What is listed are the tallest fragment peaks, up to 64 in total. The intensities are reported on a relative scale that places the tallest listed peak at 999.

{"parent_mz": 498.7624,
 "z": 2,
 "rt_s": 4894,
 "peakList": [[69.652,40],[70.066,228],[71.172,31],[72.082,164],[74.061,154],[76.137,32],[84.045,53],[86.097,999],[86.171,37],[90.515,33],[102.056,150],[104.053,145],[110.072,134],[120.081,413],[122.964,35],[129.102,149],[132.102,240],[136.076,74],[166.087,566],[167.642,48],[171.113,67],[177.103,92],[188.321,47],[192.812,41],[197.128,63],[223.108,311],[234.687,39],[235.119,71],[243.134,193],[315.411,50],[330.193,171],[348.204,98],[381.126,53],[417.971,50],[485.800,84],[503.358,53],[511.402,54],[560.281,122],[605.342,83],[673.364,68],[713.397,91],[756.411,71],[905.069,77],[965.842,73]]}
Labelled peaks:
70.066,immonium P
74.061,immonium T
86.097,immonium L/I
110.072,immonium H
120.081,immonium F
166.087,y1
223.108,y2
235.119,b2
330.193,b3-18
348.204,b3
560.281,b5
673.364,b6
756.411,b7-18
Potential peptides:
  HPIPDLTGF [almost certain]
Mods: none
Chemical formula: C47H69N11O13
Calculated mass: 995.5076 Da
Precursor error: +2.6 ppm
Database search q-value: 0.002
Protein: V-type proton ATPase subunit B, kidney isoform (ATP6V1B1, P15313)
Residues: 357-365
Precursor neutral mass: 995.510 Da

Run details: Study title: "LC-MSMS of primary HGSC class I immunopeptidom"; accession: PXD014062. organism=Homo sapiens. Tumor homogenized in CHAPS lysis buffer; MHC class I peptides immunoprecipitated with W6/32 antibody beads, dried; nano-LC C18 56-min gradient on Q Exactive HF, data-dependent top-20 MS/MS. There was no protease digestion in this experiment. The instrument in this experiment was Q Exactive HF.